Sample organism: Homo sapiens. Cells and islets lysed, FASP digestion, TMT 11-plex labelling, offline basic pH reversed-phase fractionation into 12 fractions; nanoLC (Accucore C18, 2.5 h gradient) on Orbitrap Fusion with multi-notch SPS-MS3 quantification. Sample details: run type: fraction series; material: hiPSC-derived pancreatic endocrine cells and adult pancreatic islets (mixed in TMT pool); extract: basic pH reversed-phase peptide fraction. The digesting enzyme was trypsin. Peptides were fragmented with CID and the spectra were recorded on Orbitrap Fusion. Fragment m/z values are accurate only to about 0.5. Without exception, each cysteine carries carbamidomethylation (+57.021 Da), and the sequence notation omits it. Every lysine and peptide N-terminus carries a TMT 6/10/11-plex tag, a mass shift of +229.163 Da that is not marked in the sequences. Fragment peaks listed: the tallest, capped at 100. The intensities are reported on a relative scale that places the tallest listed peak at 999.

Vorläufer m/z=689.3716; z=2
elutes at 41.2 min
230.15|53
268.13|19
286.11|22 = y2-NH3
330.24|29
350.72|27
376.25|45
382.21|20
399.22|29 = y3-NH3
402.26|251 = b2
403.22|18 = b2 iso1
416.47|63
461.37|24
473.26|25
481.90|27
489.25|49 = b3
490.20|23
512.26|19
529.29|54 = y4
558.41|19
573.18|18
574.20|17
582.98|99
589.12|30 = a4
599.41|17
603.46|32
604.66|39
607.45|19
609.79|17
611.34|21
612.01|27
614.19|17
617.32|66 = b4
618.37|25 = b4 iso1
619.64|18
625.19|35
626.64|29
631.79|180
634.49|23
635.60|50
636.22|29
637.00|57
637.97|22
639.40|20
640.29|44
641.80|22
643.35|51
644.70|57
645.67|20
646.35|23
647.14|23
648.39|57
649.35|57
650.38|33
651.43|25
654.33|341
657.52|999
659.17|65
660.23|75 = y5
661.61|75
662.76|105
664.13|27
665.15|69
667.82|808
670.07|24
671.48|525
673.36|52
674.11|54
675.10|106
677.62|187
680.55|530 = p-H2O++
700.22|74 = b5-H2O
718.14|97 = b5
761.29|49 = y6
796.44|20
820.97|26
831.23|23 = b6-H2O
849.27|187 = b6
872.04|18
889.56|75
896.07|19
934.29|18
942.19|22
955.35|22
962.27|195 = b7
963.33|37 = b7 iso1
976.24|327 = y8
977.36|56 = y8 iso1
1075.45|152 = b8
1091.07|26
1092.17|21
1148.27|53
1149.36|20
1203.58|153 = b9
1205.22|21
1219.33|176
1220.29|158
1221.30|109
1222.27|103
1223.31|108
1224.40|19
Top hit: GDSQTMLLQR
Match confidence: almost certain, 99%
Modifications: only the fixed ones; Theoretical neutral mass: 1376.7285 Da; Precursor error: +0.1 ppm; Matched intensity: 29%; Bonds covered: 8 of 9; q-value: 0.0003; Protein match: Serine/threonine-protein kinase LMTK2 (LMTK2, Q8IWU2); Measured neutral mass: 1376.729 Da